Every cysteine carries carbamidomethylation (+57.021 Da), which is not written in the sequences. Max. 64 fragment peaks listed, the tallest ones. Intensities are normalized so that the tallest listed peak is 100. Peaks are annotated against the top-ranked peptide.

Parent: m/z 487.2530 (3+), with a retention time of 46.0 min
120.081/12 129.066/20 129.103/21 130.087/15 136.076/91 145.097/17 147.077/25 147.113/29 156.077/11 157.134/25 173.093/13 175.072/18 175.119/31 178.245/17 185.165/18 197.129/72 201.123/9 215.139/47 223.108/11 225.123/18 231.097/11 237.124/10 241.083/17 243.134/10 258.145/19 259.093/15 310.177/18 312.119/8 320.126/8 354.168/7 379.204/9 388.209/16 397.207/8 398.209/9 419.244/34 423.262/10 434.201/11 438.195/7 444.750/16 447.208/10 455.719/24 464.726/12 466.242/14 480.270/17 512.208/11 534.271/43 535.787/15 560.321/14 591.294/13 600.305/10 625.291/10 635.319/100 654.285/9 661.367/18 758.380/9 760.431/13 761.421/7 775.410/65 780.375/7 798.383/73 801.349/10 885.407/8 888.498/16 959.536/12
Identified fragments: y1+ +K 147.113; y2+ +Y 310.177; y3+ +L 423.262; y4+ +H 560.321; y5+ +T 661.367; y6+ +N 775.410; y6++ 388.209; y7+ +I 888.498; y7++ 444.750; y8+ +A 959.536; y8++ 480.270; b2+ +EL 243.134; y1-H2O+ 129.103; y1-NH3+ 130.087; y2-NH3++ 147.077; y6-NH3+ 758.380; y6-H2O++ 379.204; y9-H2O++ 535.787; y10-H2O++ 600.305; b2-H2O+ 225.123; b3-H2O+ 354.168; a2+ 215.139; internal INTH 466.242; imm(Y) 136.076
Best hit: ELEEAINTHLYK
Match confidence: 0.99
Other candidates: nothing close
Mods: none; Precursor mass error: +1.2 ppm; Matched intensity: 40%; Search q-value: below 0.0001; Measured neutral mass: 1458.737 Da; Residues the ladder does not order: E1-L2

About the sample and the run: The sample was taken from Moorella thermoacetica ATCC 39073. Sample details: strain: ATCC 39073. Digestion protease: trypsin. Spectra from Orbitrap Fusion Lumos, fragmentation method HCD.